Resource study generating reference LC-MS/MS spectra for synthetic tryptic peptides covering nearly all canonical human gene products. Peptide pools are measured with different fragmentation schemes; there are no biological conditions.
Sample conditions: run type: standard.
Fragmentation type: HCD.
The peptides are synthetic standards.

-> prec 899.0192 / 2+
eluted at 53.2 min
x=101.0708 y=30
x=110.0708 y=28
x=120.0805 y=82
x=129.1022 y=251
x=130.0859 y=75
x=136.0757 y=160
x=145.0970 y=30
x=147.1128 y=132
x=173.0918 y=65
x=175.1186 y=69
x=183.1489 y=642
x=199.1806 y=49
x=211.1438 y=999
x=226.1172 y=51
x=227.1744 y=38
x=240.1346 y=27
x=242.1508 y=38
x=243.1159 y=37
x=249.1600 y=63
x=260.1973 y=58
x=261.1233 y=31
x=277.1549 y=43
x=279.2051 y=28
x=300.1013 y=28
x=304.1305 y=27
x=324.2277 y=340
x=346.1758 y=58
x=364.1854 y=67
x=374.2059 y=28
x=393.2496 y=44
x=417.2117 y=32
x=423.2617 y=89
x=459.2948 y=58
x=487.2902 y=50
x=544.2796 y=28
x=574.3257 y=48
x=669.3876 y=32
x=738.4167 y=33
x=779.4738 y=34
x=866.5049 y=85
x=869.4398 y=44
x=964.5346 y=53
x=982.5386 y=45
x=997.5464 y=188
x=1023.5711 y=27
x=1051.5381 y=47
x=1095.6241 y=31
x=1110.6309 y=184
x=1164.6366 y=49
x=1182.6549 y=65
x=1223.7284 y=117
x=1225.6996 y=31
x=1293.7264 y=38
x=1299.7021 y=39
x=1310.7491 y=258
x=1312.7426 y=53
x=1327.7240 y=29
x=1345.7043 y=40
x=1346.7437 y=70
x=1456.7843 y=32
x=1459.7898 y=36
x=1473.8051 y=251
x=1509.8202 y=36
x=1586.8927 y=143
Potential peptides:
  PLLYSLIMSRTVYLK [0.99]
Formula: C85H141N19O21S
Calculated mass: 1796.0270 Da
Matched intensity: 76%
Bond coverage: 11 of 14
Observed mass: 1796.024 Da
Peak assignments:
211.1438,b2
183.1489,a2
324.2277,b3
1310.7491,y11
1473.8051,y12
129.1022,y1-H2O
997.5464,y8
1110.6309,y9
136.0757,immonium Y
1586.8927,y13
147.1128,y1
1223.7284,y10
423.2617,y3
866.5049,y7
130.0859,y1-NH3
364.1854,int(LYS)
249.1600,int(LY-CO)
260.1973,y2
346.1758,int(LYS-H2O)
459.2948,a4
487.2902,b4
199.1806,int(LL-CO)
574.3257,b5
277.1549,int(LY)
227.1744,int(LL)
1293.7264,y11-NH3
779.4738,y6
669.3876,b6-H2O
1456.7843,y12-NH3